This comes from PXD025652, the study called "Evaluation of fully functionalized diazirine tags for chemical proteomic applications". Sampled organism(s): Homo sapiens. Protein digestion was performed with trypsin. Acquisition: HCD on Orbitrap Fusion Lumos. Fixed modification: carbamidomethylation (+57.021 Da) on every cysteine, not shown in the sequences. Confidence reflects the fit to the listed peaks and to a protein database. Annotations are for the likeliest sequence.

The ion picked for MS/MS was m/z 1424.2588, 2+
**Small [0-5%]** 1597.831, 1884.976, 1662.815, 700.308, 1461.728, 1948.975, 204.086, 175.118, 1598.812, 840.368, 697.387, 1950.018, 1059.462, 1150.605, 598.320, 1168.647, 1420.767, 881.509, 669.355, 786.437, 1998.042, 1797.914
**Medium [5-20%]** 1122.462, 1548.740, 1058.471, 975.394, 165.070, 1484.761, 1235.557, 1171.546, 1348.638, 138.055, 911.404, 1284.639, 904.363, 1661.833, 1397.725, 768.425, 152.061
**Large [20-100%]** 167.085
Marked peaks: {"175.118": "y1", "697.387": "b8-18", "700.308": "y5", "768.425": "b9-18", "786.437": "b9", "840.368": "y7-64", "881.509": "b10-18", "904.363": "y7", "911.404": "y8-64", "975.394": "y8", "1058.471": "y9-64", "1122.462": "y9", "1168.647": "b13-18", "1171.546": "y10-64", "1235.557": "y10", "1284.639": "y11-64", "1348.638": "y11", "1397.725": "y12-64", "1461.728": "y12", "1484.761": "y13-64", "1548.740": "y13", "1597.831": "y14-64", "1661.833": "y14", "1884.976": "y17-64", "1948.975": "y17"}
Match: VVGTGTSLALSSLLSLLLFAGM[Oxidation]QM[Oxidation]YSR (probable)
Modified residues: oxidation on M22 and oxidation on M24; Mass error: +3.8 ppm; Protein match: Dolichyl-diphosphooligosaccharide--protein glycosyltransferase subunit KCP2 (KRTCAP2, Q8N6L1)